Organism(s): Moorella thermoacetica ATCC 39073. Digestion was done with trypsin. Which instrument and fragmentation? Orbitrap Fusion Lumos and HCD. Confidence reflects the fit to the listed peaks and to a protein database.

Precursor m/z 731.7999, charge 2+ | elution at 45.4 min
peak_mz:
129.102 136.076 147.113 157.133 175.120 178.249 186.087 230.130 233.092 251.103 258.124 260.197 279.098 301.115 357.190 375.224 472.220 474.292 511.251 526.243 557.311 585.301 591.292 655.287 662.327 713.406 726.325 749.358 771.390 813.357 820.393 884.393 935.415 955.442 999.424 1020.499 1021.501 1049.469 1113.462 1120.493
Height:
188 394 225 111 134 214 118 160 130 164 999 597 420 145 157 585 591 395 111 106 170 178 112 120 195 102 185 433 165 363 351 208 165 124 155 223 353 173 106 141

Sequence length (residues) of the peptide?
13 amino acid residues.

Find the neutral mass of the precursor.
1461.585 Da, where the mass equals 2 times (m/z − 1.00728).

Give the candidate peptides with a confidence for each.
YDANDASAEFM(ox)GR 0.99

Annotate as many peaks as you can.
136.076 = Y immonium, 175.120 = y1, 251.103 = a2, 279.098 = b2, 301.115 = DAN internal, 526.243 = y4, 591.292 = y5-64, 655.287 = y5, 662.327 = y6-64, 726.325 = y6, 749.358 = y7-64, 813.357 = y7, 820.393 = y8-64, 884.393 = y8, 999.424 = y9, 1049.469 = y10-64, 1113.462 = y10

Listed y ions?
y1, y4, y5, y6, y7, y8, y9 and y10.

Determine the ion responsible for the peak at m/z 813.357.
What appears at m/z 813.357 is y7, namely the last 7 residues (SAEFMGR), charge 1+.

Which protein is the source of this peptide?
M18 family aminopeptidase (Moth_0123, Q2RM77), residues 390 to 402 (not unique: other genes encoding it, 1).

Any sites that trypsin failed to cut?
It has none.